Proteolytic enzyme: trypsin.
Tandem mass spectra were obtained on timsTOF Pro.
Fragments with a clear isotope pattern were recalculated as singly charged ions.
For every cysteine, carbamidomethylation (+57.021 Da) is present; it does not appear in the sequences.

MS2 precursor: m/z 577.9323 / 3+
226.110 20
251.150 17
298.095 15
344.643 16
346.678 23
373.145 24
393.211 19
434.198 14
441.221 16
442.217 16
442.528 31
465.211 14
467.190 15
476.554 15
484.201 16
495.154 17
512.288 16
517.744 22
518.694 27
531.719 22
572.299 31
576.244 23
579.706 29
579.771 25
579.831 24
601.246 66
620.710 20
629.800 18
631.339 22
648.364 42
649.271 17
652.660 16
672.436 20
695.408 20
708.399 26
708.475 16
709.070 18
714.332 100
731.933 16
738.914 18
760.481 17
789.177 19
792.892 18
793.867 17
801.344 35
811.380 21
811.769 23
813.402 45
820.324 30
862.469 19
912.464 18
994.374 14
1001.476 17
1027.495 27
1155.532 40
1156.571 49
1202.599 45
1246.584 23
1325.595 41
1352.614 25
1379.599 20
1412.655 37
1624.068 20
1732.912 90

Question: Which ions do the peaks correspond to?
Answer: 441.22 = y3 +HER; 601.25 = y4 +C; 714.33 = y5 +I; 813.40 = y6 +V; 912.46 = y7 +V; 1027.50 = y8 +D; 576.24 = b4; 820.32 = b6 +ED; 1325.60 = y10-NH3; 801.34 = y12-NH3++

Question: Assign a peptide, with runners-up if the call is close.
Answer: LEM(ox)WEDVVICHER
Assignment confidence: 99%